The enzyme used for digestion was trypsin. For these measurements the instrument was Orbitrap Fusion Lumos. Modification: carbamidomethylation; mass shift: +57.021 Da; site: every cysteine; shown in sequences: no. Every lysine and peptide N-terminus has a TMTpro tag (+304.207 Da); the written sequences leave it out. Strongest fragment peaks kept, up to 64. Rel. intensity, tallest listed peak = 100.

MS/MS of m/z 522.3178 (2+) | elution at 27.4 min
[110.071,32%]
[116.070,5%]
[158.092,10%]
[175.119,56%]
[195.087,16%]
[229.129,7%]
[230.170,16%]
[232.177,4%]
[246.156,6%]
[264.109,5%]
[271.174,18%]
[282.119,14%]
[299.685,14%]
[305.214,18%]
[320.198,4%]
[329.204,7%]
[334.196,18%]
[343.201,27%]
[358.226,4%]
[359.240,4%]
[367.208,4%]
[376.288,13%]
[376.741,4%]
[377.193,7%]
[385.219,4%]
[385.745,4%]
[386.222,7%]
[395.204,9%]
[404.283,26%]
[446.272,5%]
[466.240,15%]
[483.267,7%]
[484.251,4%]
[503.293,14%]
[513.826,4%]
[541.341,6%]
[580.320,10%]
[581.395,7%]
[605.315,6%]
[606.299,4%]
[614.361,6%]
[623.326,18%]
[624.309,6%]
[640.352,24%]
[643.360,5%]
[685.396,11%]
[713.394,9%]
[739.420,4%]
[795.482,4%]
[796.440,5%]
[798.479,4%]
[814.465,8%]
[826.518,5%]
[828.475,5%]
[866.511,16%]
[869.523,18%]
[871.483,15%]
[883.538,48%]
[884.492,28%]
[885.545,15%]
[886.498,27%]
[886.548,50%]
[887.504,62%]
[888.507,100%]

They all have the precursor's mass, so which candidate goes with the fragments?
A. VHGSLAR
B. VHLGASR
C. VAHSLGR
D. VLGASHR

VHGSLAR, labeled A. b and y ions that find a matching peak: 12 for A, 6 for B, 4 for C and 4 for D.

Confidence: 99%
Peak identities: imm(H) at 110.07, y1-NH3 at 158.09, y1 at 175.12, y2-NH3 at 229.13, y2 at 246.16, int. HGS-H2O at 264.11, int. HGS at 282.12, tag ion at 305.21, b4-H2O++ at 334.20, b4++ at 343.20, y3 at 359.24, a1 at 376.29, int. HGSL at 395.20, b1 at 404.28, y4 at 446.27, y5 at 503.29, b2 at 541.34, y6-NH3 at 623.33, y6 at 640.35, b4 at 685.40, b5 at 798.48, b6 at 869.52